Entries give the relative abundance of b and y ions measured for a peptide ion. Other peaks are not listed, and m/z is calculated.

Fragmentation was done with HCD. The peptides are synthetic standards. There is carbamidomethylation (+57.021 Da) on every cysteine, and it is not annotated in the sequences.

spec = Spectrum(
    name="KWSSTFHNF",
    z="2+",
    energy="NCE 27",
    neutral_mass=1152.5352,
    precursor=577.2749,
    msms=[(166.086, 96, "y1"), (280.129, 340, "y2"), (315.182, 149, "b2"), (402.214, 53, "b3"), (417.188, 404, "y3"), (437.714, 446, "b7^2"), (489.246, 21, "b4"), (494.735, 776, "b8^2"), (513.227, 21, "y8^2"), (564.257, 128, "y4"), (590.293, 32, "b5"), (665.304, 74, "y5"), (737.362, 255, "b6"), (752.336, 159, "y6"), (839.368, 999, "y7"), (874.421, 436, "b7"), (988.464, 21, "b8"), (1025.448, 893, "y8")]
)

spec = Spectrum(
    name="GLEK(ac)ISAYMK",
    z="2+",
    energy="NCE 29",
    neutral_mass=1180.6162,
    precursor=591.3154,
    msms=[(147.113, 659, "y1"), (171.113, 529, "b2"), (278.153, 280, "y2"), (300.155, 440, "b3"), (441.217, 240, "y3"), (470.261, 100, "b4"), (506.263, 110, "y8^2"), (512.254, 90, "y4"), (599.286, 999, "y5"), (712.370, 869, "y6"), (882.475, 569, "y7"), (1011.518, 420, "y8")]
)

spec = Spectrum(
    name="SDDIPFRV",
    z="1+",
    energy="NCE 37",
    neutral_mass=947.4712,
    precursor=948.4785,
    msms=[(203.066, 150, "b2"), (274.187, 80, "y2"), (318.093, 639, "b3"), (421.256, 20, "y3"), (431.177, 40, "b4"), (518.309, 310, "y4"), (631.393, 999, "y5"), (746.420, 250, "y6"), (831.400, 20, "b7")]
)

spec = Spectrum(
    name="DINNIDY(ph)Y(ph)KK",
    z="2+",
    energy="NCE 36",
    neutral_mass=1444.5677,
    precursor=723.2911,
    msms=[(147.113, 400, "y1"), (229.118, 529, "b2"), (275.208, 110, "y2"), (343.161, 260, "b3"), (438.651, 90, "y5^2"), (457.204, 120, "b4"), (495.193, 90, "y6^2"), (518.237, 350, "y3"), (761.267, 360, "y4"), (876.294, 999, "y5"), (989.378, 480, "y6"), (1103.421, 260, "y7"), (1217.464, 140, "y8")]
)

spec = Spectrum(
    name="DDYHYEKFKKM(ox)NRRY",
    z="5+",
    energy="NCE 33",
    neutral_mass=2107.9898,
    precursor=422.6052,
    msms=[(182.081, 972, "y1"), (231.061, 160, "b2"), (304.667, 80, "y4^2"), (337.855, 67, "y7^3"), (338.182, 120, "y2"), (378.185, 80, "y5^2"), (386.878, 533, "y8^3"), (429.577, 280, "y9^3"), (442.232, 599, "y6^2"), (472.591, 253, "y10^3"), (506.279, 999, "y7^2"), (526.945, 639, "y11^3"), (572.631, 693, "y12^3"), (579.814, 559, "y8^2"), (643.861, 226, "y9^2"), (708.382, 226, "y10^2"), (789.914, 120, "y11^2")]
)